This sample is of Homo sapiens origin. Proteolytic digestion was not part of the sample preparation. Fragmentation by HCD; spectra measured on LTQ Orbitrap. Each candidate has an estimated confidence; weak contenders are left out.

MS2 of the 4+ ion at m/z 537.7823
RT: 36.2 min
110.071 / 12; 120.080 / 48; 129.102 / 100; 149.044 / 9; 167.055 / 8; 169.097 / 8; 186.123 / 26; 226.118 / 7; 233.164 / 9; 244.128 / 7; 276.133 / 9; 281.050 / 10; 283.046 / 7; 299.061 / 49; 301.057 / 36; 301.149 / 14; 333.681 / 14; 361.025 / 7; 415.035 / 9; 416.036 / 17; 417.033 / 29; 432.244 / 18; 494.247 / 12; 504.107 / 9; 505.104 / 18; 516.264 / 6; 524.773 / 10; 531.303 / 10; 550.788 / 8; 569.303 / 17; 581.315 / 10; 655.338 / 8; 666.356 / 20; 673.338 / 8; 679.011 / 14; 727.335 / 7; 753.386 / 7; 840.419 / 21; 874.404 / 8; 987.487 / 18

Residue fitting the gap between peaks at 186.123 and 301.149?
Here the gap is 115.026, a match for aspartate (D) with its residue mass of 115.027.

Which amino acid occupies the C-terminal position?
Leucine or isoleucine, symbol L/I.

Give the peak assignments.
432.244 = y4, 569.303 = y5, 666.356 = y6, 333.681 = y6²⁺, 753.386 = y7, 840.419 = y8, 987.487 = y9, 494.247 = y9²⁺, 550.788 = y10²⁺, 186.123 = b2, 301.149 = b3, 524.773 = b9²⁺, 581.315 = b10²⁺, 169.097 = b2-NH3, 516.264 = b9-NH3²⁺, 244.128 = internal-KD, 276.133 = internal-FQ, 110.071 = immonium H, 120.080 = immonium F

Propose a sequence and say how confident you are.
1) GKDKSKEFQLFSSPHGKDL, probability 99%

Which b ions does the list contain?
b2, b3, b9 and b10.

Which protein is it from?
Serotransferrin (TF, P02787), residues 294 to 312.

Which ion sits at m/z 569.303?
The annotation at m/z 569.303 is y5, which stands for the last 5 residues (HGKDL), charge 1+.

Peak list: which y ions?
y4, y5, y6, y7, y8, y9 and y10.